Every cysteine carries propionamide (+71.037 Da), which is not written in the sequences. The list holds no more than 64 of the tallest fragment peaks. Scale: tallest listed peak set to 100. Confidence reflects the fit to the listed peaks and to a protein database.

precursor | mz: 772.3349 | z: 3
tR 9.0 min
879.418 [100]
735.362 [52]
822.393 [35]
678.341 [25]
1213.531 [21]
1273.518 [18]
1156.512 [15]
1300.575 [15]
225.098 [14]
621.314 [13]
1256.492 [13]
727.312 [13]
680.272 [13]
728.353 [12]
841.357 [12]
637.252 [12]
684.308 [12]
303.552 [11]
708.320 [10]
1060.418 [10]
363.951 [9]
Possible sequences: {"HSSGGGSR(+0.98)GGSSSGGGYGSGGGGSSSVK": "uncertain, 40%"}
Neutral mass: 2313.983 Da
Fragment matches: [(225.098, "b2"), (621.314, "y7"), (637.252, "b16++"), (678.341, "y8"), (727.312, "b8"), (735.362, "y9"), (822.393, "y10"), (841.357, "b10"), (879.418, "y11"), (1156.512, "y14"), (1213.531, "y15"), (1256.492, "b16-NH3"), (1273.518, "b16"), (1300.575, "y16")]

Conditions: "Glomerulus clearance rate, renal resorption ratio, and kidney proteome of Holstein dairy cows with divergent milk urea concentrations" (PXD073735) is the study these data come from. The sample comes from Bos taurus. Experimental condition: strain: German Holstein; material: kidney cortex and medulla; medium: total mixed ration, 15% crude protein. enzyme=trypsin. Mass spectrometer: Q Exactive HF.